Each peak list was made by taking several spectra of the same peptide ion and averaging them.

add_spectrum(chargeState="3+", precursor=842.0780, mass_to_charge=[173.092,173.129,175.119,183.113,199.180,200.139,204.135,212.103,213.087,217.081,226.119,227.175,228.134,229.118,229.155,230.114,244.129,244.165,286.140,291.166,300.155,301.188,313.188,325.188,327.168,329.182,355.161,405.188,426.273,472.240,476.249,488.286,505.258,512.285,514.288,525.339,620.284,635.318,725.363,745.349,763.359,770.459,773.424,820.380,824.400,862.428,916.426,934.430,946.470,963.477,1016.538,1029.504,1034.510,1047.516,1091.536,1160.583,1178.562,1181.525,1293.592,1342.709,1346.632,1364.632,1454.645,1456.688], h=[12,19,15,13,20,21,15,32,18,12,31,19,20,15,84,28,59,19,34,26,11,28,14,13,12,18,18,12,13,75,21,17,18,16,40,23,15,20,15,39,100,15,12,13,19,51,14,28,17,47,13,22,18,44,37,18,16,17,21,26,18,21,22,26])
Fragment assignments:
204.14 y2
291.17 y3
476.25 y5
763.36 y8
862.43 y9
963.48 y10
1034.51 y11
1091.54 y12
1178.56 y13
1293.59 y14
1364.63 y15
173.09 b2
230.11 b3
329.18 b4
934.43 b11
1047.52 b12
745.35 y8-H2O
212.10 b3-H2O
916.43 b11-H2O
1029.50 b12-H2O
301.19 a4
199.18 LI-CO internal
227.18 LI internal
229.12 VE internal
286.14 VEG internal
300.16 IAD internal
Sequence: ATGVTMTSGGALIADSGATVEGTNASGK - 99%
Elemental formula: C102H174N30O42S
Calculated mass: 2523.2123 Da
Share of listed intensity explained: 46%
Cleavages seen: 16 of 27

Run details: Sample: Escherichia coli. Method used for fragmentation: HCD.